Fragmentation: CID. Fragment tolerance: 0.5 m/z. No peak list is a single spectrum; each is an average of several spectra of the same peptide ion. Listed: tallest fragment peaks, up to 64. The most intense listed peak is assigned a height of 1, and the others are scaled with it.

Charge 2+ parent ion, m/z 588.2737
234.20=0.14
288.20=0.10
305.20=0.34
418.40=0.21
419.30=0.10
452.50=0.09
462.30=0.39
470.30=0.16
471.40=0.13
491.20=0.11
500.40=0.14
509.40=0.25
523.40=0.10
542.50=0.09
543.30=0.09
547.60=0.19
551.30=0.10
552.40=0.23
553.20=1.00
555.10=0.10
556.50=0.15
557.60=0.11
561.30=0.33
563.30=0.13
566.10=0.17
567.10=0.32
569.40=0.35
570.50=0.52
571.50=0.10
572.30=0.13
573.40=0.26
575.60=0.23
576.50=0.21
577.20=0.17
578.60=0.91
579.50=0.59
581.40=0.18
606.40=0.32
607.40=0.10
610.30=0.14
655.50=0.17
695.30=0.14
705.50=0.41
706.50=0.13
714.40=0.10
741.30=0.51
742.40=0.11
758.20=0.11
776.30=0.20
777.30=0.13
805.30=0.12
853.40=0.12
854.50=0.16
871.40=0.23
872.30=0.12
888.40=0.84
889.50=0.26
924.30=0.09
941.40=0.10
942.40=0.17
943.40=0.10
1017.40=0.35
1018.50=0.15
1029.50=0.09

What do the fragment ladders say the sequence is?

A precursor at m/z 588.2737 with charge 2+ means a neutral mass of 1174.533 Da.

y series from the C-terminal end, starting value H2O + H+ (19.018):
y2 234.20: +215.18 = maybe K/Q + S, or N + T; order not shown
y3 305.20: +71.00 = A
y4 418.40: +113.20 = L/I
y5 581.40: +163.00 = Y
y ion 741.30: +159.90 = maybe C + G; order not shown
y ion 888.40: +147.10 = F
y ion 1017.40: +129.00 = E
From the end of the y ladder to the whole peptide (MH+): 158.14 = maybe A + S, or G + T; order not shown

The b-ion series, read from the N-terminus, with a start of 1.007 (one proton):
b ion 288.20: +287.19 = maybe M + R, or T + W; order not shown
b ion 758.20: +470.00 = residues not identified by this step
b ion 871.40: +113.20 = L/I
b ion 942.40: +71.00 = A
b ion 1029.50: +87.10 = S
Last b ion to MH+ minus water: 128.03 = K/Q

Putting the steps together: {158.14}EF{159.90}YLAS(K/Q). This is not a full sequence. I and L are not distinguished.

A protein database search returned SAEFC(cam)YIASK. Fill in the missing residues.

- SA: calculated 158.069, observed 158.14
- C(cam): calculated 160.031, observed 159.90
Its calculated mass is 1174.533 Da, and the precursor gives 1174.533.

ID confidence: 99%
What each peak is: 234.20 [y2], 288.20 [b3], 305.20 [y3], 418.40 [y4], 509.40 [y8^2+], 563.30 [y5-18], 577.20 [b5-18], 581.40 [y5], 741.30 [y6], 742.40 [y6 13C], 758.20 [b6], 853.40 [b7-18], 871.40 [b7], 872.30 [b7 13C], 888.40 [y7], 889.50 [y7 13C], 942.40 [b8], 943.40 [b8 13C], 1017.40 [y8], 1018.50 [y8 13C], 1029.50 [b9]